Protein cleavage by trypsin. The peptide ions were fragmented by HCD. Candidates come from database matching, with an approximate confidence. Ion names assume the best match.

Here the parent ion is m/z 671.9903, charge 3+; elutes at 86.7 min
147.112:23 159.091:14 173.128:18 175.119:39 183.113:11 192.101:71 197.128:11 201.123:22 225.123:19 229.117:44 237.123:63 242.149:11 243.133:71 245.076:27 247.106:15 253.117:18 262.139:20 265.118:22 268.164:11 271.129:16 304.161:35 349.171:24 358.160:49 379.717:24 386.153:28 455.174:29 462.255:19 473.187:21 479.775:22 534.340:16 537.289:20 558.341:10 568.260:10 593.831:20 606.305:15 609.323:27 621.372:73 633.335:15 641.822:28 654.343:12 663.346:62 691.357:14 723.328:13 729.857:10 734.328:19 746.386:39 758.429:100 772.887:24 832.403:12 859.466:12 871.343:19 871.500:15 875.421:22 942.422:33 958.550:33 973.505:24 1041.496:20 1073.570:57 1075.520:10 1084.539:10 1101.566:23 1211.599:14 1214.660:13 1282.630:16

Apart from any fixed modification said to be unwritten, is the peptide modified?
Nope.

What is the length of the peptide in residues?
It contains 17 residues.

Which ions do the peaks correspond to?
y(1): 147.11
y(2): 262.14
y(3): 349.17
y(4): 462.26
y(5): 609.32
y(6): 746.39
y(7): 859.47
y(8): 973.51
y(9): 1101.57
y(10): 1214.66
y(12)(2+): 729.86
y(15)(2+): 875.42
b(2): 265.12
y(9)-17: 1084.54
y(11)-18(2+): 663.35
b(2)-18: 247.11
a(2): 237.12
int DEL: 358.16

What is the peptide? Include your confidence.
1. YTSGFDELQNIHFLSDK (0.99)

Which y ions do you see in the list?
y1, y2, y3, y4, y5, y6, y7, y8, y9, y10, y12 and y15.

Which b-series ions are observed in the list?
b2.